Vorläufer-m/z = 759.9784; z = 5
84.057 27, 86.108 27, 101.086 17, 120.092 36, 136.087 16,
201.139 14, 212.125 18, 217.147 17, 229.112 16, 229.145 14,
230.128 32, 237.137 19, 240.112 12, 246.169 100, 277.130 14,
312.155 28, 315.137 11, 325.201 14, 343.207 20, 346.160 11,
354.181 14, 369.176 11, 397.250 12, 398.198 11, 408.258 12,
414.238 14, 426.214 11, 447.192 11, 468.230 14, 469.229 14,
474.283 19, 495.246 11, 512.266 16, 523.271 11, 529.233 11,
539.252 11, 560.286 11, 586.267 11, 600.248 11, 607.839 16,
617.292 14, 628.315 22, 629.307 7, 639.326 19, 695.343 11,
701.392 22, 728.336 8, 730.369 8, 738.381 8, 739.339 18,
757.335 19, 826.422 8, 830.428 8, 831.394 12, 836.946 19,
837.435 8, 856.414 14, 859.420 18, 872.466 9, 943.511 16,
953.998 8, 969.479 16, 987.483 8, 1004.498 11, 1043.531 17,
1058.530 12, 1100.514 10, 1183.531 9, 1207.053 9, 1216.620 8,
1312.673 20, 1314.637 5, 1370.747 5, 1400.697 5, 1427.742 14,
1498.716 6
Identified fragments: 474.28: y4, 701.39: y6 +QV, 830.43: y7 +E, 943.51: y8 +I, 1058.53: y9 +D, 607.84: y10^2 +R, 836.95: y14^2, 872.47: y15^2 +A, 954.00: y16^2 +Y, 1004.50: y17^2 +T, 1207.05: y20^2 +EFE, 343.21: b3 +TQL, 586.27: b5 +QD, 1312.67: y11-NH3, 639.33: b6-H2O, 738.38: b7-H2O, 739.34: b7-NH3, 628.32: internal-PMTLGQ, 629.31: internal-PMTLGQ M+1, 837.44: y14^2 M+1
Proposed sequence: TQLQDAVPMTLGQEFETYALMVDRDIEQVLDAR
Reliability: 0.90
Alternative assignments: none in contention
Modified residues: none
Intensity explained: 25%
Bond coverage: 13 of 32
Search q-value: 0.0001
From protein: Aspartate ammonia-lyase (aspA, P56149)
Position in protein: 185-217
Taxon: Helicobacter pylori
Precursor neutral mass: 3794.856 Da

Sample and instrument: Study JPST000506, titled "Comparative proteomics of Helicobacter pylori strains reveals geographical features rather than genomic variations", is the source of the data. Recorded for this sample: organism: Helicobacter pylori. Cleaved with trypsin.